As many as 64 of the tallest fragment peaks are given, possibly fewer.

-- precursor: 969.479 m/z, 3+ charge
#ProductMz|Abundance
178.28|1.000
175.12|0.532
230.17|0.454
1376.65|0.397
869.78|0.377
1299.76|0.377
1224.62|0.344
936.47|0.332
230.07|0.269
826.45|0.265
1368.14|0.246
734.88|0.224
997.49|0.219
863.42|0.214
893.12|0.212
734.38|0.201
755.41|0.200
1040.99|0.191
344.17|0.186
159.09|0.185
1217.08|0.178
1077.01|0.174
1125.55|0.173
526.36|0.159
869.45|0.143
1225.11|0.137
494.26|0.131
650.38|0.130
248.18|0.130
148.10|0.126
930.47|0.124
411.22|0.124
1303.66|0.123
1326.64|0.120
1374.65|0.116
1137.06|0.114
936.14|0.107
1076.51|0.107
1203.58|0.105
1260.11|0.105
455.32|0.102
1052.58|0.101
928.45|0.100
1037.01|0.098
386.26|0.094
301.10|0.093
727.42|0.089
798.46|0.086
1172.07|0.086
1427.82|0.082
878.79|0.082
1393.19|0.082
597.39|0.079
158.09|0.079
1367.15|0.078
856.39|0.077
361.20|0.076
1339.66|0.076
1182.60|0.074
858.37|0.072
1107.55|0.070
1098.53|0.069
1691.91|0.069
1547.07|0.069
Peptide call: [+229.1629]-EAPK[+100.0160]APEEEESRVQYTVC[+57.0215]IWR (90%)
Elemental formula: C124[13C]4H197N32[15N]O42S | Share of listed intensity explained: 42% | Bond coverage: 12 of 20
Peaks accounted for:
158.09	y1-17
159.09	immonium W
175.12	y1
230.17	intact tag
344.17	y2-17
361.20	y2
494.26	int(PK[+100.0160]AP)
727.42	a4
734.38	y11(2+)
734.88	y11(2+) M+1
755.41	b4
798.46	a5
826.45	b5
863.42	y13(2+)
997.49	y7
1037.01	b15(2+)
1040.99	y16(2+)
1076.51	y17(2+)
1077.01	y17(2+) M+1
1107.55	y8-18
1125.55	y8
1137.06	b17(2+)
1217.08	b18(2+)
1224.62	y9

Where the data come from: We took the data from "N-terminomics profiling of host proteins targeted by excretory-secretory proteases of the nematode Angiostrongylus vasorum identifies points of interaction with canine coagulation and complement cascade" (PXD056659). The study covers Canis lupus familiaris and Angiostrongylus vasorum. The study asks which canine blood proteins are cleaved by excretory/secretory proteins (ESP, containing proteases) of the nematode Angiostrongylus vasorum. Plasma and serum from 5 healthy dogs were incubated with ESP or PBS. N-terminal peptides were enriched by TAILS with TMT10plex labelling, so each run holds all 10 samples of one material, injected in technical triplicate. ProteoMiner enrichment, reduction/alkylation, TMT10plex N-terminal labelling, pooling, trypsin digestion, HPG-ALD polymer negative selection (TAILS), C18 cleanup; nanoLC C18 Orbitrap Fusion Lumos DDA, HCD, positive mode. Sample details: material: serum; health: healthy; tmt channels: Angiostrongylus vasorum ESP-treated and PBS control, 5 dogs each; extract: post-polymer N-terminal peptides (TAILS). Peptides were generated by digestion with trypsin. Spectra from Orbitrap Fusion Lumos, fragmentation method HCD.